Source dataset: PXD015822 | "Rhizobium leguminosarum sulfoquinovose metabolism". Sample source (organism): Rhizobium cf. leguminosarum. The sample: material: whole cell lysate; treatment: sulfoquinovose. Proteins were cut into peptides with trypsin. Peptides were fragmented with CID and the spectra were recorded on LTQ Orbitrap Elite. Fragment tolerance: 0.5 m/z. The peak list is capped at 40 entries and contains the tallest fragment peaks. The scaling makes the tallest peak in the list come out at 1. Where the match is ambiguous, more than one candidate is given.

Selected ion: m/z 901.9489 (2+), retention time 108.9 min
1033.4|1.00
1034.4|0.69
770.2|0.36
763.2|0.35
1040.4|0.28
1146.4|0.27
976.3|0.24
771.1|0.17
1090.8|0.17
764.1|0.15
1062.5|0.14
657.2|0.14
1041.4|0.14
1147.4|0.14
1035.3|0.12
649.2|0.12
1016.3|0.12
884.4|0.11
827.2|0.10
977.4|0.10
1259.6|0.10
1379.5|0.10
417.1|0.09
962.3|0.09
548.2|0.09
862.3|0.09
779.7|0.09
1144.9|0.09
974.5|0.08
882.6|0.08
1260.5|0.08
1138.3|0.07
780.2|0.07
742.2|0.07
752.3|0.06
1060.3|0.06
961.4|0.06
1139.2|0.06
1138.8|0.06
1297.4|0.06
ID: DEIGELLGNVNTMIER (99%)
Calculated mass: 1801.8880 Da
Explained intensity: 78%
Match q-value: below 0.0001
Residues whose order the peaks leave open: D1-E2, I3-E5, I14-R16
Fragment annotation:
417.1 y3
548.2 y4
649.2 y5
657.2 b6
742.2 a7
752.3 b7-H2O
763.2 y6
764.1 y6 iso1
770.2 b7
771.1 b7 iso1
779.7 y14++
827.2 b8
862.3 y7
976.3 y8
977.4 y8 iso1
1016.3 y9-NH3
1033.4 y9
1034.4 y9 iso1
1040.4 b10
1041.4 b10 iso1
1146.4 y10
1147.4 y10 iso1
1259.6 y11
1260.5 y11 iso1